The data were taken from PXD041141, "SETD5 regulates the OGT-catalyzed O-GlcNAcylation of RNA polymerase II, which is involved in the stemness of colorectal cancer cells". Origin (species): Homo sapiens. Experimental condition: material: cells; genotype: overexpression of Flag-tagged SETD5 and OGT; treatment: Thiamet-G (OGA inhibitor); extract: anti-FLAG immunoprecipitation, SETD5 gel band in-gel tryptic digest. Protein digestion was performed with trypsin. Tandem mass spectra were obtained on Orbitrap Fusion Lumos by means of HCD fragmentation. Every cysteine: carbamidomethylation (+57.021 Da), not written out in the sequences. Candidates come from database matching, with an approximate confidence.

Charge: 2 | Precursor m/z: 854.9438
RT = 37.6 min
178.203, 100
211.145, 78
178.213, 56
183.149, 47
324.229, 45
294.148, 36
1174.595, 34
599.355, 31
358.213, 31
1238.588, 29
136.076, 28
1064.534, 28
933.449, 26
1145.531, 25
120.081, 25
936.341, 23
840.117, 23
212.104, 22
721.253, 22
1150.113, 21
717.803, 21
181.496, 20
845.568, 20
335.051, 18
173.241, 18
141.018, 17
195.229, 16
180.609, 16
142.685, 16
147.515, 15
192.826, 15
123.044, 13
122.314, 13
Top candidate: LPLFSSCQIQQLM[+15.9949]K [high, 99%]
Modified residues: oxidation on M13 | Molecular formula: C75H125N19O22S2 | Precursor error: +2.5 ppm | Intensity explained: 43% | Measured neutral mass: 1707.873 Da
Labelled peaks:
- 120.081: immonium F
- 183.149: a2
- 211.145: b2
- 294.148: y2
- 324.229: b3
- 358.213: int(PLF)
- 599.355: y5-CH4SO
- 933.449: b8
- 1064.534: y8
- 1174.595: b10
- 1238.588: y10